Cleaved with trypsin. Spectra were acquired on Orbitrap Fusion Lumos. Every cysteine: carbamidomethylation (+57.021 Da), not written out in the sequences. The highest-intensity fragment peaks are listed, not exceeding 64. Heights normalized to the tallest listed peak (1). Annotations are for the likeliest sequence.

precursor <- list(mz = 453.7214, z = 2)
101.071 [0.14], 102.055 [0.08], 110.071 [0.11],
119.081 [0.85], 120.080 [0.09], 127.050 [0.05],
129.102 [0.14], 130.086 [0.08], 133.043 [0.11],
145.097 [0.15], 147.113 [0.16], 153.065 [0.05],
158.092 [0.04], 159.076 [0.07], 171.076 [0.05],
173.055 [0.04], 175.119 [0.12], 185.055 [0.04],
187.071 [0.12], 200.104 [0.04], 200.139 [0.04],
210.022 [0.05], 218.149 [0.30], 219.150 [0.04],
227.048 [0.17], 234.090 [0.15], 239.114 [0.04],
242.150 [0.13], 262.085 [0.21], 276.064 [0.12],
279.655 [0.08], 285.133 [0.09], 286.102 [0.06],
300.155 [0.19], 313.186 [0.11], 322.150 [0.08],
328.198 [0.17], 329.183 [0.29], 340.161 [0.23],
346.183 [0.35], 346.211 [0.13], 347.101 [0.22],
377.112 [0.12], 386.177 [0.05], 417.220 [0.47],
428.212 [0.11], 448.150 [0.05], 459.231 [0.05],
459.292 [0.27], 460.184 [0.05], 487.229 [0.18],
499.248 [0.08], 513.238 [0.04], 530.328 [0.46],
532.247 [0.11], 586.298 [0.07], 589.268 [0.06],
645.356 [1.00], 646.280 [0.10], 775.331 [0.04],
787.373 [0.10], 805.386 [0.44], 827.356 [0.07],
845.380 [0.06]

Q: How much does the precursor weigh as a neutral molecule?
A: 905.428 Da; that is (m/z − 1.00728) times 2.

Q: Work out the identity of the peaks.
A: 645.36 y6, 530.33 y5, 805.39 y7, 218.15 y2, 329.18 y3-NH3, 459.29 y4, 347.10 CDA internal, 262.09 b2, 300.16 DAL internal, 328.20 y3-H2O, 147.11 y1, 234.09 a2, 129.10 y1-H2O, 101.07 immonium Q, 346.21 y3, 377.11 b3, 313.19 ALQ internal, 428.21 DALQ internal, 133.04 immonium C(cam), 787.37 y7-H2O, 130.09 y1-NH3, 448.15 b4, 460.18 CDAL internal, 200.14 y2-H2O, 219.15 y2 M+1

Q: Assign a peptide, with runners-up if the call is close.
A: TCDALQAK
Probability: 99%
Could also be: -

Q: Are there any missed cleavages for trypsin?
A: The peptide contains none.